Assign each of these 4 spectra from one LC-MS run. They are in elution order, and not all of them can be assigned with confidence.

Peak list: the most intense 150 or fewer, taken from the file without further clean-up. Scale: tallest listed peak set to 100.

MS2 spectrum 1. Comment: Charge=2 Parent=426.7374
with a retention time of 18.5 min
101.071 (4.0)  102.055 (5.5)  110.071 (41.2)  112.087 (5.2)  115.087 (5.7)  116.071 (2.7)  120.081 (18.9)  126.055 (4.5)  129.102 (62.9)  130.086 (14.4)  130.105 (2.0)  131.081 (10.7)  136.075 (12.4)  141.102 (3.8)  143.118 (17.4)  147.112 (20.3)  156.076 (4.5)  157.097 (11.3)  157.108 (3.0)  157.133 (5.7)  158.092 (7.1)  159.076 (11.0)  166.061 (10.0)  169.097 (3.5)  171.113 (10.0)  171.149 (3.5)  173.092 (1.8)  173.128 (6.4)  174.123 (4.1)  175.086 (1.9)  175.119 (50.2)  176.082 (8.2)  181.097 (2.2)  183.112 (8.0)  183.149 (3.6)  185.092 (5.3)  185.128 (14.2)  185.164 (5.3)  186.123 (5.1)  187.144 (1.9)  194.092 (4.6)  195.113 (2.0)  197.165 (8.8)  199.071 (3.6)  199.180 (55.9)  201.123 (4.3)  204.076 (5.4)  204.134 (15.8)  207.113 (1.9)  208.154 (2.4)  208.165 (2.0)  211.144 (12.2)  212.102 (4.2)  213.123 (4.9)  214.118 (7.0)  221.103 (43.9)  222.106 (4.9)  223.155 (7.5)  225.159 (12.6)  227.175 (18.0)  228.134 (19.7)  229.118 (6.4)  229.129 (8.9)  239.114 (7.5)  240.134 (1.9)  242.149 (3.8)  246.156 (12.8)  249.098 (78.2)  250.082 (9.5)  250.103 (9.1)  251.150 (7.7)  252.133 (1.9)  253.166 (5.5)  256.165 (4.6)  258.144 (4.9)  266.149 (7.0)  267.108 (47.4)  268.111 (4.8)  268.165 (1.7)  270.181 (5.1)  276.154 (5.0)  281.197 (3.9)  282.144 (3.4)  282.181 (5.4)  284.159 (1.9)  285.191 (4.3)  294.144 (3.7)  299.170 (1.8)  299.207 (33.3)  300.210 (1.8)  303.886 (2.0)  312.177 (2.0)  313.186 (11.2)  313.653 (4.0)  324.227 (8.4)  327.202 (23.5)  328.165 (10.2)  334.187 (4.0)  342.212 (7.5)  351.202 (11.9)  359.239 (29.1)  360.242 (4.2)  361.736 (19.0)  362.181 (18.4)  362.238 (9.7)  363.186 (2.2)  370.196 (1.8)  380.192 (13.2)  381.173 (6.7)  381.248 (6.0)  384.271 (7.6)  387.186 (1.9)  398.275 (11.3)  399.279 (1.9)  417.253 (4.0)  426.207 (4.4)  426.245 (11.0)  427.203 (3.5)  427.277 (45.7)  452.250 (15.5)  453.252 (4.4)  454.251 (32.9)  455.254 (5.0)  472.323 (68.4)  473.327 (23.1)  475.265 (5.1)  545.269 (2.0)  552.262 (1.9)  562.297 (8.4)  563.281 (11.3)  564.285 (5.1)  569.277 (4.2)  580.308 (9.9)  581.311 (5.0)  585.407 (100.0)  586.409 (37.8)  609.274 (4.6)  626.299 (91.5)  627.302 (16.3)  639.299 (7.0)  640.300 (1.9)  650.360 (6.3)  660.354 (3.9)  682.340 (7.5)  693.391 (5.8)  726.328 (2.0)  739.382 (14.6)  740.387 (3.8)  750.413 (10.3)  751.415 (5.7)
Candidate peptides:
#1 TGIQTFGK with an M+1 precursor (confidence 0.90)
Calculated monoisotopic mass: 850.4549 Da
Share of listed intensity explained: 15%
From protein: Bifunctional methylenetetrahydrofolate dehydrogenase/cyclohydrolase 2, mitochondrial (MTHFD2L, Q9H903)
Taxon: Homo sapiens
Observed mass: 851.460 Da (M+1 peak)
Order not fixed by the main ion series: none
Identified fragments:
147.112	y1
204.134	y2
351.202	y3
452.250	y4
580.308	y5
693.391	y6
750.413	y7
159.076	b2
129.102	y1-H2O
130.086	y1-NH3
186.123	y2-H2O
562.297	y5-H2O
563.281	y5-NH3
282.144	y5-NH3++
131.081	a2
101.071	Imm-Q
120.081	Imm-F
130.105	y1-H2O isotope
453.252	y4 isotope
564.285	y5-NH3 isotope
581.311	y5 isotope
751.415	y7 isotope

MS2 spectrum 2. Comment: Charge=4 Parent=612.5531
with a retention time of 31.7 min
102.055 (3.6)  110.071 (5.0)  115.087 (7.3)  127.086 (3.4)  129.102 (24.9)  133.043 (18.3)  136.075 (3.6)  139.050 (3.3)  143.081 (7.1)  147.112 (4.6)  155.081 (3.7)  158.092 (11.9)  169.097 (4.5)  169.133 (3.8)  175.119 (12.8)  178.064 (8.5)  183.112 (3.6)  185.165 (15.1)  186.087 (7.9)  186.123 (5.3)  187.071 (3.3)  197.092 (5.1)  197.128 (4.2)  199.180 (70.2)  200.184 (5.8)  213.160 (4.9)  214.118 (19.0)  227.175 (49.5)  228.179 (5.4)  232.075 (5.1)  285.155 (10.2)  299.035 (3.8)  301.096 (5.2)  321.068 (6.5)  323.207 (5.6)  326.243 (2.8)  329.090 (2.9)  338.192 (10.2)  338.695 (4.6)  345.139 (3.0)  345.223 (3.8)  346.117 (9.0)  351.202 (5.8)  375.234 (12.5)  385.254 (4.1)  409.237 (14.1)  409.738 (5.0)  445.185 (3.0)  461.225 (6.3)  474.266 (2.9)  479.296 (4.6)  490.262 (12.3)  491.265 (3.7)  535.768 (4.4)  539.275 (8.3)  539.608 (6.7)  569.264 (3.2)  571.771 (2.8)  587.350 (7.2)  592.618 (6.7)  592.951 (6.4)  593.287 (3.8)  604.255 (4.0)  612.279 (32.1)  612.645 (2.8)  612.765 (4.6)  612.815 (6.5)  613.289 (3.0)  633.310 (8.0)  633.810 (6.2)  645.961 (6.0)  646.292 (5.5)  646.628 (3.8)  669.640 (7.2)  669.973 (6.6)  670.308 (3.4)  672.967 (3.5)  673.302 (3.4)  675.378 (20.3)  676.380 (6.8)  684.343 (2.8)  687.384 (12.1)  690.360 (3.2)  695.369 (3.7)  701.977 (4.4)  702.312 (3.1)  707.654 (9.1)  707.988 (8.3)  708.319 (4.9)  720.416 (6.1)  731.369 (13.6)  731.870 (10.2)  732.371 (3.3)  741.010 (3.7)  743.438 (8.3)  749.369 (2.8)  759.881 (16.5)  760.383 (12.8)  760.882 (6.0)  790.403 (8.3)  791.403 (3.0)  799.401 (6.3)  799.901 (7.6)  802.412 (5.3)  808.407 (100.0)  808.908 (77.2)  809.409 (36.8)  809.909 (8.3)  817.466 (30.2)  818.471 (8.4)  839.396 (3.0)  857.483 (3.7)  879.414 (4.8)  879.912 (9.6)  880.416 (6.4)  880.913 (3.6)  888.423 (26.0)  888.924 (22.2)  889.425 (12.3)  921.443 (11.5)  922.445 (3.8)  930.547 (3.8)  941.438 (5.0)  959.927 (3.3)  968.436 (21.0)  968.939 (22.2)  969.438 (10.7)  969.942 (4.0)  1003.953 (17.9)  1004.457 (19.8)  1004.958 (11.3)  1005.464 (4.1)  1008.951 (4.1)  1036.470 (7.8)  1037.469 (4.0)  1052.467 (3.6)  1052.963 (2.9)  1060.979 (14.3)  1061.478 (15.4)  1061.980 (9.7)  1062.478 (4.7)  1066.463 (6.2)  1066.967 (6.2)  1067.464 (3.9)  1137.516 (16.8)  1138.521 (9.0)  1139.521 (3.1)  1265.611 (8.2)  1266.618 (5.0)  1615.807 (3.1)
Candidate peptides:
#1 ILVNAC[Carbamidomethyl]C[Carbamidomethyl]PGPVKTDMDGKDSIR with an M+1 precursor (confidence 0.99)
Calculated monoisotopic mass: 2445.1814 Da
Share of listed intensity explained: 76%
From protein: Carbonyl reductase [NADPH] 3 (CBR3, O75828)
Taxon: Homo sapiens
Observed mass: 2446.183 Da (M+1 peak)
Order not fixed by the main ion series: P10-V11, G17-K18, S20-I21
Identified fragments:
175.119	y1
375.234	y3
490.262	y4
675.378	y6
338.192	y6++
790.403	y7
921.443	y8
461.225	y8++
1036.470	y9
1137.516	y10
569.264	y10++
1265.611	y11
633.310	y11++
731.369	y13++
759.881	y14++
1615.807	y15
808.407	y15++
539.275	y15+++
888.423	y16++
592.618	y16+++
968.436	y17++
645.961	y17+++
1003.953	y18++
669.640	y18+++
1060.979	y19++
707.654	y19+++
227.175	b2
326.243	b3
158.092	y1-NH3
799.401	y15-H2O++
799.901	y15-NH3++
879.414	y16-H2O++
879.912	y16-NH3++
959.927	y17-NH3++
1052.467	y19-NH3++
199.180	a2
127.086	internal PG-CO
155.081	internal PG
169.133	internal PV-CO
185.165	internal LV-CO
186.087	internal NA
186.123	internal GK
197.128	internal PV
213.160	internal LV
214.118	internal VN
232.075	internal AC[Carbamidomethyl]
285.155	internal VNA
321.068	internal C[Carbamidomethyl]C[Carbamidomethyl]
346.117	internal NAC[Carbamidomethyl]
351.202	internal PGPV
445.185	internal VNAC[Carbamidomethyl]
479.296	internal PGPVK
133.043	Imm-C(cam)
200.184	a2 isotope
228.179	b2 isotope
338.695	y6++ isotope
491.265	y4 isotope
539.608	y15+++ isotope
592.951	y16+++ isotope
593.287	y16+++ 2nd isotope
633.810	y11++ isotope
646.292	y17+++ isotope
646.628	y17+++ 2nd isotope
669.973	y18+++ isotope
670.308	y18+++ 2nd isotope
676.380	y6 isotope
707.988	y19+++ isotope
708.319	y19+++ 2nd isotope
731.870	y13++ isotope
732.371	y13++ 2nd isotope
760.383	y14++ isotope
760.882	y14++ 2nd isotope
791.403	y7 isotope
808.908	y15++ isotope
809.409	y15++ 2nd isotope
809.909	y15++ 3rd isotope
880.416	y16-NH3++ isotope
880.913	y16-NH3++ 2nd isotope
888.924	y16++ isotope
889.425	y16++ 2nd isotope
922.445	y8 isotope
968.939	y17++ isotope
969.438	y17++ 2nd isotope
969.942	y17++ 3rd isotope
1004.457	y18++ isotope
1004.958	y18++ 2nd isotope
1005.464	y18++ 3rd isotope
1037.469	y9 isotope
1052.963	y19-NH3++ isotope
1061.478	y19++ isotope
1061.980	y19++ 2nd isotope
1062.478	y19++ 3rd isotope
1138.521	y10 isotope
1139.521	y10 2nd isotope
1266.618	y11 isotope

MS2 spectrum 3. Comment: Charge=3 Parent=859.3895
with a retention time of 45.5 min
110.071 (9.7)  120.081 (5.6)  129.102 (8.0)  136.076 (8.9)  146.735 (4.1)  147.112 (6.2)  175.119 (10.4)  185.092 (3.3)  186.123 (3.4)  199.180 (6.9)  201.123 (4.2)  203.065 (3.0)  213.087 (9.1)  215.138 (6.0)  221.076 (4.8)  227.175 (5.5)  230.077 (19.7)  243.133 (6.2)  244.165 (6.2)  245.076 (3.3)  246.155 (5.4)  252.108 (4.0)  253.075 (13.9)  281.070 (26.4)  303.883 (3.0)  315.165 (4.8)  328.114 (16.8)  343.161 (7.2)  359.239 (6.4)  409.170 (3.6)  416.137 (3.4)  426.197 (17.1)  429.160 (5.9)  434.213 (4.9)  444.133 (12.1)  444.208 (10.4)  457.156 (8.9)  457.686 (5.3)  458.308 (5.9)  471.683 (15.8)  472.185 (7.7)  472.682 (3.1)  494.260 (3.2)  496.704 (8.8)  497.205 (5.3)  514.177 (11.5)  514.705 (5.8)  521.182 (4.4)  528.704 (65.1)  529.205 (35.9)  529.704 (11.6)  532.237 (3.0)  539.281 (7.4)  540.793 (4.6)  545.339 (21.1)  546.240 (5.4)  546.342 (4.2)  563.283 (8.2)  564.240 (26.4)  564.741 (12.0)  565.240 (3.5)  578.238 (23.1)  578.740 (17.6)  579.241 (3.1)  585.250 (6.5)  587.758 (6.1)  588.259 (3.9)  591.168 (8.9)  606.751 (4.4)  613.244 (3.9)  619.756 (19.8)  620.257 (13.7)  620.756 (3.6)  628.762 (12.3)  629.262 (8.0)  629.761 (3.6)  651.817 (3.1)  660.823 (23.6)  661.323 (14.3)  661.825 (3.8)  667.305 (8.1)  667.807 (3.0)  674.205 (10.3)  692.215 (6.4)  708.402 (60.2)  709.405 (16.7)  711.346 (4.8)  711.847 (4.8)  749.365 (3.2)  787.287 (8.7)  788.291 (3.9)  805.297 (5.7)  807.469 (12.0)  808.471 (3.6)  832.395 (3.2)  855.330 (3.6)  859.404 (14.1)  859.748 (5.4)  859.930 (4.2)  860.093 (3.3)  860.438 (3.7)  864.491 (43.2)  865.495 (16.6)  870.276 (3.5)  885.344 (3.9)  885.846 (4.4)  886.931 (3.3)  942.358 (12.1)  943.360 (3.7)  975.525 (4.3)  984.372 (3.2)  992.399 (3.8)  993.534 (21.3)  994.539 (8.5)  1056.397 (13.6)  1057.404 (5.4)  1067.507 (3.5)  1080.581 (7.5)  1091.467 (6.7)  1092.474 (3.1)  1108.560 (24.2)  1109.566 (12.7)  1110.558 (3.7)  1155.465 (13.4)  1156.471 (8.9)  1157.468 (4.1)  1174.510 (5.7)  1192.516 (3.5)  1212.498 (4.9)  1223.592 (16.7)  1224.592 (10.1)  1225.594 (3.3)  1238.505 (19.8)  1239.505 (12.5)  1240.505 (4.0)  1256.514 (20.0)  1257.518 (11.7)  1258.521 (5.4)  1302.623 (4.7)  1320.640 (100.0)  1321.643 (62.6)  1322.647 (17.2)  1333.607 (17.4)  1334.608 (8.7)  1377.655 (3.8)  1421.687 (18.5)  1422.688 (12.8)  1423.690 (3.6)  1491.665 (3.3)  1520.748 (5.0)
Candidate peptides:
#1 C[Pyro-carbamidomethyl]HYM[Oxidation]TIHNVTPDDEGVYSVIAR (confidence 0.75)
Observed mass: 2575.147 Da
Identified fragments:
175.119	y1
246.155	y2
359.239	y3
458.308	y4
545.339	y5
708.402	y6
807.469	y7
864.491	y8
993.534	y9
1108.560	y10
1223.592	y11
1320.640	y12
660.823	y12++
1421.687	y13
711.346	y13++
1520.748	y14
281.070	b2
444.133	b3
591.168	b4
692.215	b5
805.297	b6
942.358	b7
471.683	b7++
1056.397	b8
528.704	b8++
1155.465	b9
578.238	b9++
1256.514	b10
628.762	b10++
885.344	b15++
975.525	y9-H2O
1302.623	y12-H2O
651.817	y12-H2O++
674.205	b5-H2O
787.287	b6-H2O
992.399	b8-CH4SO
1091.467	b9-CH4SO
1238.505	b10-H2O
619.756	b10-H2O++
1192.516	b21-H2O++
253.075	a2
416.137	a3
185.092	internal PD-CO
201.123	internal VT
213.087	internal PD
215.138	internal TI
245.076	internal DE
252.108	internal HN
315.165	internal NVT
328.114	internal PDD
429.160	internal TPDD
457.156	internal PDDE
514.177	internal PDDEG
613.244	internal PDDEGV
110.071	Imm-H
136.076	Imm-Y
472.185	b7++ isotope
472.682	b7++ 2nd isotope
529.205	b8++ isotope
529.704	b8++ 2nd isotope
546.342	y5 isotope
578.740	b9++ isotope
579.241	b9++ 2nd isotope
620.257	b10-H2O++ isotope
620.756	b10-H2O++ 2nd isotope
629.262	b10++ isotope
629.761	b10++ 2nd isotope
661.323	y12++ isotope
661.825	y12++ 2nd isotope
709.405	y6 isotope
711.847	y13++ isotope
788.291	b6-H2O isotope
808.471	y7 isotope
865.495	y8 isotope
885.846	b15++ isotope
943.360	b7 isotope
994.539	y9 isotope
1057.404	b8 isotope
1092.474	b9-CH4SO isotope
1109.566	y10 isotope
1156.471	b9 isotope
1157.468	b9 2nd isotope
1224.592	y11 isotope
1225.594	y11 2nd isotope
1239.505	b10-H2O isotope
1240.505	b10-H2O 2nd isotope
1257.518	b10 isotope
1258.521	b10 2nd isotope
1321.643	y12 isotope
1322.647	y12 2nd isotope
1422.688	y13 isotope
1423.690	y13 2nd isotope

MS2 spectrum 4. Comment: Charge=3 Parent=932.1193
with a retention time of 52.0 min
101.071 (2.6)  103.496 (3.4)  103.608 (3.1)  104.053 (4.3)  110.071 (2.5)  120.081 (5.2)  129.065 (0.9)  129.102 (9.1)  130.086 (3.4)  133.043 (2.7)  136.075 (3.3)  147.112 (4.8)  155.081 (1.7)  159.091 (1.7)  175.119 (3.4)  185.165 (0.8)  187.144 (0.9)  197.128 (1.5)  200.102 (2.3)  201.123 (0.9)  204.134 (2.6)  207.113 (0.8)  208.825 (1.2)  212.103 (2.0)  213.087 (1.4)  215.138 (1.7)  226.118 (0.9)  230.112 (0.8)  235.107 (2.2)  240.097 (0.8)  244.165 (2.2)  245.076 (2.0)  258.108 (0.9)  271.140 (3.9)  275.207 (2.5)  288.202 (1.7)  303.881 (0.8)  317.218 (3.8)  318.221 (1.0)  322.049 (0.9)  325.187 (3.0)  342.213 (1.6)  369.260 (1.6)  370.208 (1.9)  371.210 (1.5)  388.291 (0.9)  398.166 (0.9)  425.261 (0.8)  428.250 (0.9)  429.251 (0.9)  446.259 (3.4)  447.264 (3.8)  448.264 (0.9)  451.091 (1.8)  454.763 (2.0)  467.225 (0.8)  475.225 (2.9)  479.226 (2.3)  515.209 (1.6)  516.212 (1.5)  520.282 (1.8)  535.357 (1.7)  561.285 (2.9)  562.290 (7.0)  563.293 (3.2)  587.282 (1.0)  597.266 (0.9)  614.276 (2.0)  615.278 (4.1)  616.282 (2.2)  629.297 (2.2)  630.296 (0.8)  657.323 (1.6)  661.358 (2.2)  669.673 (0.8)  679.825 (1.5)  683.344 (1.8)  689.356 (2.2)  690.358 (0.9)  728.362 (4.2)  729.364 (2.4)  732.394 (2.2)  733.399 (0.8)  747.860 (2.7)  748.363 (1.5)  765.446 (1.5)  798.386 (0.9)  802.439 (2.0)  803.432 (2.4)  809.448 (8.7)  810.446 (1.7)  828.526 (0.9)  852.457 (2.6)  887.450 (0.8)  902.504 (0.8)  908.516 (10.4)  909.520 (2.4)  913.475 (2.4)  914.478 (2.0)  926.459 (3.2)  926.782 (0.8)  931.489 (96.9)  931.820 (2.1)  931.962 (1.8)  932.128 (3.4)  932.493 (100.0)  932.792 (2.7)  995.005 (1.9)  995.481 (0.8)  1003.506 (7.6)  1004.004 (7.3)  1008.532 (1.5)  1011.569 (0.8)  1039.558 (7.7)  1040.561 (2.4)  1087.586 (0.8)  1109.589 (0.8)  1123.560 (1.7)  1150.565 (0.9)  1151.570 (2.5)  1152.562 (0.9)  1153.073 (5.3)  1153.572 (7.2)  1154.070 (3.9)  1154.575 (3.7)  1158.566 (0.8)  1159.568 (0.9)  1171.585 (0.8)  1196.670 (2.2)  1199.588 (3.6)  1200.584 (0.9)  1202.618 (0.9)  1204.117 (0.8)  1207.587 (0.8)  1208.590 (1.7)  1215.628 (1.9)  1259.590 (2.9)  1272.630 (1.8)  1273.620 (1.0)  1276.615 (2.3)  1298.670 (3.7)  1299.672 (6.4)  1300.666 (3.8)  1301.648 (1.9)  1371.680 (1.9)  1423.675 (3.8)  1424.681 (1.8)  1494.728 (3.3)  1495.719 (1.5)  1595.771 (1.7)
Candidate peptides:
#1 LVRPEVDVMC[Carbamidomethyl]TAFH[Oxidation]DNEETFLKK (confidence 0.90)
Calculated monoisotopic mass: 2793.3466 Da
Mass error: -3.8 ppm
Share of listed intensity explained: 22%
From protein: Albumin (ALB, P02768)
Taxon: Homo sapiens
Observed mass: 2793.336 Da
Order not fixed by the main ion series: L1-R3, P4-D7, N16-E17, E18-T19
Identified fragments:
147.112	y1
275.207	y2
388.291	y3
535.357	y4
765.446	y6
1008.532	y8
1123.560	y9
562.290	y9++
1276.615	y10
1423.675	y11
1494.728	y12
747.860	y12++
1595.771	y13
798.386	y13++
369.260	b3
809.448	b7
908.516	b8
454.763	b8++
1039.558	b9
520.282	b9++
1199.588	b10
1371.680	b12
129.102	y1-H2O
130.086	y1-NH3
1259.590	y10-NH3
185.165	a2
1011.569	a9
1171.585	a10
104.053	Imm-M
110.071	Imm-H
120.081	Imm-F
133.043	Imm-C(cam)
748.363	y12++ isotope
810.446	b7 isotope
909.520	b8 isotope
1040.561	b9 isotope
1200.584	b10 isotope
1424.681	y11 isotope
1495.719	y12 isotope

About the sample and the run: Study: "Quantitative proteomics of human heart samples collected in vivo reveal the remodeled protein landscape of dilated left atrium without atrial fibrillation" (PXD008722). The sample was taken from Homo sapiens. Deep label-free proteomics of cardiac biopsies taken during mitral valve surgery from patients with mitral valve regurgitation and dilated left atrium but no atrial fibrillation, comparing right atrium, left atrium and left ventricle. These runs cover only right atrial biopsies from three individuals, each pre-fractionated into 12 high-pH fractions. Sample conditions: material: right atrium biopsy; clinical group: mitral valve regurgitation; fraction: 8. Cleaved with trypsin. Which instrument and fragmentation? Q Exactive and HCD.